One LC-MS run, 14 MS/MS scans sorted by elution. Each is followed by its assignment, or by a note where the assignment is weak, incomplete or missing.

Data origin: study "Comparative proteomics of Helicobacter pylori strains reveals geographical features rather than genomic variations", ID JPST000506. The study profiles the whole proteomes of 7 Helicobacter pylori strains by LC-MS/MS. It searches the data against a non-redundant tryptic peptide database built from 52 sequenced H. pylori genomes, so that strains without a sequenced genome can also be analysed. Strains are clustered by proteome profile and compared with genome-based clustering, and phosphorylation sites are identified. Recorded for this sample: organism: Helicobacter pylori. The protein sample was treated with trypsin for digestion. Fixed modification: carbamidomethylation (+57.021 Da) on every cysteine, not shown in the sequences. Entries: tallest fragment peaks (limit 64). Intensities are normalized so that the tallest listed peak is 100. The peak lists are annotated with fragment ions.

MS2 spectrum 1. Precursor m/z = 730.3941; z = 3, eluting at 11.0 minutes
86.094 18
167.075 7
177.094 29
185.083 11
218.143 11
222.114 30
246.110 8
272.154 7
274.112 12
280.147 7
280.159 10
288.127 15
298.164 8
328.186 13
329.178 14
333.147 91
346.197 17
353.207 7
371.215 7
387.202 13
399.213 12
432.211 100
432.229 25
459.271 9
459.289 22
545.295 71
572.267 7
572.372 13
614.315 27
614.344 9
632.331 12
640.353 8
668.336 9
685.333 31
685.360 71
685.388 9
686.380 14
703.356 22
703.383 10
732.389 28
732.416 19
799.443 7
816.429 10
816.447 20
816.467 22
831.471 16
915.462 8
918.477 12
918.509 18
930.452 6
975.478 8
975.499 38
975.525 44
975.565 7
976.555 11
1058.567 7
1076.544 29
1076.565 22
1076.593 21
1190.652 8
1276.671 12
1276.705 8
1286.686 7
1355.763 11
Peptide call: unidentified
Precursor neutral mass: 2188.160 Da

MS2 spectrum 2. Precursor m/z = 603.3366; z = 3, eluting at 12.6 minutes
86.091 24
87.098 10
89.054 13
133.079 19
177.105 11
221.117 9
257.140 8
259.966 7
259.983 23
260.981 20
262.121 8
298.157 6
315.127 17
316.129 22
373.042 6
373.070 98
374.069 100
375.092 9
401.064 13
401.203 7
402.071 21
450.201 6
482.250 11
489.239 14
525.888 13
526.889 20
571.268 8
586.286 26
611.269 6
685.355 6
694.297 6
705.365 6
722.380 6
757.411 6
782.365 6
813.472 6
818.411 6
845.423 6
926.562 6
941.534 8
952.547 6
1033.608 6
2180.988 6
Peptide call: not identified
Precursor neutral mass: 1806.988 Da

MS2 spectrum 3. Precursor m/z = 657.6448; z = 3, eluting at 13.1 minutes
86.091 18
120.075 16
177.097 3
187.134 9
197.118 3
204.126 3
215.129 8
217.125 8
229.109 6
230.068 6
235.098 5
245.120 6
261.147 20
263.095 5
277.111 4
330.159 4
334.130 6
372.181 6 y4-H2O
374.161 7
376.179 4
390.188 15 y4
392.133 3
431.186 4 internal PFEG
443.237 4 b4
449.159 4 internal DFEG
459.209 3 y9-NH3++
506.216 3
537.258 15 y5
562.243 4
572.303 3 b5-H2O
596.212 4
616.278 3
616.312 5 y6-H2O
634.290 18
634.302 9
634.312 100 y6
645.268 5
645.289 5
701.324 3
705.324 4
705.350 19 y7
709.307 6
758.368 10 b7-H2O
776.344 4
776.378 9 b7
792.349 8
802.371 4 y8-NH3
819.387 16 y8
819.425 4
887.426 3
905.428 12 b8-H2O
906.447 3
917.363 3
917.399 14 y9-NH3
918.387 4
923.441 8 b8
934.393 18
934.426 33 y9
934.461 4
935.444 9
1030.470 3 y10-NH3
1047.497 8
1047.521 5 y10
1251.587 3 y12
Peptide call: LTIDFEGFIDNAPFEGGK via the M+1 peak
Match probability: 0.90
Theoretical neutral mass: 1968.9469 Da
Intensity explained: 52%
Precursor neutral mass: 1969.913 Da (M+1 peak)

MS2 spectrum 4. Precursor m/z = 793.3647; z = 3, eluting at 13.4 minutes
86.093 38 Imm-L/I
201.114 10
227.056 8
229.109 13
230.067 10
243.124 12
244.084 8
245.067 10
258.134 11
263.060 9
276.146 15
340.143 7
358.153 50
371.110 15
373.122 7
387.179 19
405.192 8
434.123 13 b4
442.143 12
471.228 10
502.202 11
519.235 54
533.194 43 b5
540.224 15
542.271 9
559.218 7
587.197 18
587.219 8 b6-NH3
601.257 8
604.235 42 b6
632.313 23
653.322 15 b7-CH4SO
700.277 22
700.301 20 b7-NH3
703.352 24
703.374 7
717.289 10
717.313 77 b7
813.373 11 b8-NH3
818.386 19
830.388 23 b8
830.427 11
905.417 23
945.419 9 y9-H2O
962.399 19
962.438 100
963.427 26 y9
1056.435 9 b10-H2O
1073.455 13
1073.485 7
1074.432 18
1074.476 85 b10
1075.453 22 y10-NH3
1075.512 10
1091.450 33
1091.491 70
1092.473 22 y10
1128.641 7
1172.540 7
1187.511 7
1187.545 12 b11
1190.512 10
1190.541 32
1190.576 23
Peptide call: M[Oxidation]DGNVAILEDIVEGSDALSEER
Match probability: 0.90
Theoretical neutral mass: 2377.0955 Da
Intensity explained: 36%
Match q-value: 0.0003
Species: Helicobacter pylori
Precursor neutral mass: 2377.072 Da

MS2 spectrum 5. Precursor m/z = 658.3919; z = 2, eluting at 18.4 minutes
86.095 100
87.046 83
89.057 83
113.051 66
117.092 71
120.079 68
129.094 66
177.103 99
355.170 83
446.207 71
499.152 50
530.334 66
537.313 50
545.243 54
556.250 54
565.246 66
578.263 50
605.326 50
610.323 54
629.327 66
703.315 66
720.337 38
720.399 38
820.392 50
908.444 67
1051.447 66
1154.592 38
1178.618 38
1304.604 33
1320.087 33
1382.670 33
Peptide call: unidentified
Precursor neutral mass: 1314.769 Da

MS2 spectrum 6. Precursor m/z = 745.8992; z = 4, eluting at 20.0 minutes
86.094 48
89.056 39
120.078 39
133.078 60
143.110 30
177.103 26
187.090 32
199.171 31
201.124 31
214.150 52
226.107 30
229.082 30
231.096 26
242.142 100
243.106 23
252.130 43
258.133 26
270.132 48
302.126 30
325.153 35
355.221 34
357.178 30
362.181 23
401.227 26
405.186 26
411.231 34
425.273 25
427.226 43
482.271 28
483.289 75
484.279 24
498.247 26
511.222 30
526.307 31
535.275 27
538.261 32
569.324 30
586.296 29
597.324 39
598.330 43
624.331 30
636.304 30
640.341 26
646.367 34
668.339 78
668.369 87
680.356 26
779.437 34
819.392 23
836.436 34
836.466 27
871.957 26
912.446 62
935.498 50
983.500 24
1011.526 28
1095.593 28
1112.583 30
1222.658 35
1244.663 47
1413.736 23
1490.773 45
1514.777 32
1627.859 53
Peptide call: no reliable match
Precursor neutral mass: 2979.568 Da

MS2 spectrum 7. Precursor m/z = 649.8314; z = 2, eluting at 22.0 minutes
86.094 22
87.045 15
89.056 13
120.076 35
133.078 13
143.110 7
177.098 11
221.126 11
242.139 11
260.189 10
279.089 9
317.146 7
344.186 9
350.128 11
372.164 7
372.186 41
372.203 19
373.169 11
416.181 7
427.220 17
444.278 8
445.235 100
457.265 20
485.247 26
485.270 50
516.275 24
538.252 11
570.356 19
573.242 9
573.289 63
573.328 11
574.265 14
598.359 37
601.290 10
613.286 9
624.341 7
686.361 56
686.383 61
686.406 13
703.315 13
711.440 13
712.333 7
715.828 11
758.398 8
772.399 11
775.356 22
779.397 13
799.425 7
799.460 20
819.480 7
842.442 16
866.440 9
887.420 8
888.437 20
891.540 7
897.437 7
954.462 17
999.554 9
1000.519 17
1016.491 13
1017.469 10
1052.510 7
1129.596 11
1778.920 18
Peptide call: none found
Precursor neutral mass: 1297.648 Da

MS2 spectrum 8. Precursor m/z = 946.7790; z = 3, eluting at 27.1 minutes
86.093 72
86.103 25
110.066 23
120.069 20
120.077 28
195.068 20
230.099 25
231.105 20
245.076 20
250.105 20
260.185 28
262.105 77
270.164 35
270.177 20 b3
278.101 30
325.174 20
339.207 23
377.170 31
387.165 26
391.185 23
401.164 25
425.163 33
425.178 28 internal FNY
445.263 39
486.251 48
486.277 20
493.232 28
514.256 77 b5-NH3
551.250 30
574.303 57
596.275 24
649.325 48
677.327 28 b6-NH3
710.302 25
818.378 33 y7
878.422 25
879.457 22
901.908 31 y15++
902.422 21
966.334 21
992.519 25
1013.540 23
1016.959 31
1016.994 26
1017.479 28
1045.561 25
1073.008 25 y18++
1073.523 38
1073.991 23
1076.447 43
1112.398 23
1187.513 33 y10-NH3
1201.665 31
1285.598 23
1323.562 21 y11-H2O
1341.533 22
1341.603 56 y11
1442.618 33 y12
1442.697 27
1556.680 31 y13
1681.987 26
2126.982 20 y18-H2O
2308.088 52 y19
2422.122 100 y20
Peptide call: VGIFNYITQFVNTHQEEEDENALK
Match probability: 0.90
Theoretical neutral mass: 2837.3508 Da
Intensity explained: 29%
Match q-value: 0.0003
Species: Helicobacter pylori
Precursor neutral mass: 2837.315 Da

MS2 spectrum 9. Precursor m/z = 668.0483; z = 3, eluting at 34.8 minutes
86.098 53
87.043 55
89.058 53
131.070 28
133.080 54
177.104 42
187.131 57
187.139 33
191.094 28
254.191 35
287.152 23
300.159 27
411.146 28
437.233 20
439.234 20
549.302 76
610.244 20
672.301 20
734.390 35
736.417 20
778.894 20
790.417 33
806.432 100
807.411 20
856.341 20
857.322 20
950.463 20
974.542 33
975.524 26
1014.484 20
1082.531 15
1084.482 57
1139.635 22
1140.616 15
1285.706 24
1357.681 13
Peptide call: unknown
Precursor neutral mass: 2001.123 Da

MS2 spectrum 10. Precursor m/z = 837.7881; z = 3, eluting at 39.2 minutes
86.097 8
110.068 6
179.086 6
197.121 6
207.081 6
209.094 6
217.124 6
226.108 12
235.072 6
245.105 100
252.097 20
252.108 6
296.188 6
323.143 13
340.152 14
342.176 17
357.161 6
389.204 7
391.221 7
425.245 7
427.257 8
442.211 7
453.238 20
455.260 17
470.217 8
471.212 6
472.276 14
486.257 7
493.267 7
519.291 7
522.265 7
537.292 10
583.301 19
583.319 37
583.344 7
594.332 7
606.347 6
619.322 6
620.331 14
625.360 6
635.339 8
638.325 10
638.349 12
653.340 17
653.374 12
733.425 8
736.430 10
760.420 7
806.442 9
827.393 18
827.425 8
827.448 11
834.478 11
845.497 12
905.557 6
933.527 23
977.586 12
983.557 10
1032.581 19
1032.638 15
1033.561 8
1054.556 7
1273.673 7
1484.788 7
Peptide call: unknown
Precursor neutral mass: 2510.342 Da

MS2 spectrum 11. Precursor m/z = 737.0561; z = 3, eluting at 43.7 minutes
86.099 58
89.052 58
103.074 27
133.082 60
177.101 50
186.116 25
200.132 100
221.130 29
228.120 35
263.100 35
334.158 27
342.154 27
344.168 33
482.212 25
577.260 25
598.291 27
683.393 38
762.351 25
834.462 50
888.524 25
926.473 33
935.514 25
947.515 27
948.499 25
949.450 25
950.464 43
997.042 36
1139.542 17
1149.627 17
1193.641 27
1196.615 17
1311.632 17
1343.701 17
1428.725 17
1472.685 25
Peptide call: not identified
Precursor neutral mass: 2208.146 Da

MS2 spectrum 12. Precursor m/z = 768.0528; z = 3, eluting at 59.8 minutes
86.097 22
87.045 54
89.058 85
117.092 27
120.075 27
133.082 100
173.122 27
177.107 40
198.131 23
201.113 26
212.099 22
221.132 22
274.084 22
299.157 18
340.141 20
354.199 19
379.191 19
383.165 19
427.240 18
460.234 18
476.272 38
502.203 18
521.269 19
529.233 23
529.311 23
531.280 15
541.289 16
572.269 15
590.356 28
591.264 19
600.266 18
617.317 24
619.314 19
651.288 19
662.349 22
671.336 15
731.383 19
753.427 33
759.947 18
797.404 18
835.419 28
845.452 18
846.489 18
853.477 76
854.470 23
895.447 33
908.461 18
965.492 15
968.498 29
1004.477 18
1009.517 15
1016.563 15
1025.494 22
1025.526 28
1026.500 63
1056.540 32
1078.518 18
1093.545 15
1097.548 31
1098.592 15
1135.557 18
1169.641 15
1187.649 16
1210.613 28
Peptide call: unassigned
Precursor neutral mass: 2301.137 Da

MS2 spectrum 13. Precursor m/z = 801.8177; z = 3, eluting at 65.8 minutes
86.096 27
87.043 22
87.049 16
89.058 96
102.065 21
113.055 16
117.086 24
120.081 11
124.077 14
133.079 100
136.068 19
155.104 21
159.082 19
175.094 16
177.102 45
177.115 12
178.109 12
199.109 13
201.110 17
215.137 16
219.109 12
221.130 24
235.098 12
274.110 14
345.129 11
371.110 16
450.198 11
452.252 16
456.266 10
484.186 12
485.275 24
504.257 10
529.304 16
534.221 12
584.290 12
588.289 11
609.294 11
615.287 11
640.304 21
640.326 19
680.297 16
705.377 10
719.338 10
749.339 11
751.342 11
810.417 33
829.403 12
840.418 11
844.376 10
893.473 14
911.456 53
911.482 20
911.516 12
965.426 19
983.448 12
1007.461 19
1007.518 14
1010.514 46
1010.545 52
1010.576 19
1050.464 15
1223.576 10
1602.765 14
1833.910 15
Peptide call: not identified
Precursor neutral mass: 2402.431 Da

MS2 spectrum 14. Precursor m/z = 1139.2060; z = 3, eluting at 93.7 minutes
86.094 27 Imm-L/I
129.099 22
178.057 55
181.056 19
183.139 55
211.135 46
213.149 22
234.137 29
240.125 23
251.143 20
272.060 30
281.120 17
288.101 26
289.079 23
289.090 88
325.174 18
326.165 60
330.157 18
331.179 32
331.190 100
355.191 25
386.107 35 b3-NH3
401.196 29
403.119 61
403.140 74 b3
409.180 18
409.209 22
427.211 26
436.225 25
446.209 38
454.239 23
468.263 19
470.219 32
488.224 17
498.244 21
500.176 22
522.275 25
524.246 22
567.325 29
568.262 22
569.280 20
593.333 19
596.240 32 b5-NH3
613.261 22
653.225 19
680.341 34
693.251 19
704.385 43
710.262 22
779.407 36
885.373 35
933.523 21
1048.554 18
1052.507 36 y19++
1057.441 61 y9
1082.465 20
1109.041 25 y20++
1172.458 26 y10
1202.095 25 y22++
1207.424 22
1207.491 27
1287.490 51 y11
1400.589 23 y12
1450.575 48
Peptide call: CQNPIDTLASVLPLISGVHLDDGDEYFDPSK
Match probability: 0.90
Theoretical neutral mass: 3414.6290 Da
Intensity explained: 21%
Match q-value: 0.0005
Species: Helicobacter pylori
Precursor neutral mass: 3414.596 Da